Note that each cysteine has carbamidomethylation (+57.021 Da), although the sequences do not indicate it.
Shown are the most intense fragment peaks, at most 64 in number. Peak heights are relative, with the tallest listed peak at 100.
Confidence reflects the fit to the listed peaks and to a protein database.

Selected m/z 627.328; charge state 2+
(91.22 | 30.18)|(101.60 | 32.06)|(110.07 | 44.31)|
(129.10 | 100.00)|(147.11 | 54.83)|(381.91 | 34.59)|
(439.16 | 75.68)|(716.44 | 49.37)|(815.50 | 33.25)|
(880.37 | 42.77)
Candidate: GDHEVNDIKVK (90%)
Mods: none; Formula: C53H88N16O19; Monoisotopic mass: 1252.6412 Da; Protein: Proline--tRNA ligase (proS, A0ABN3Z888); Position in protein: 296-306; Species: Bacillus atrophaeus; Precursor neutral mass: 1252.641 Da
Ion assignments:
110.07	Imm-H
129.10	y1-H2O
147.11	y1
439.16	b4
716.44	y6
815.50	y7
880.37	b8

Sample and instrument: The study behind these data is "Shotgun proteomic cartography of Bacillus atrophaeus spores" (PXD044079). The sample under study is from Bacillus atrophaeus ATCC 9372. Recorded for this sample: strain: ATCC 9372; material: spores; extract: SDS-PAGE single band, trypsin digest. The protein sample was treated with trypsin for digestion. Instrument of acquisition: Q Exactive HF.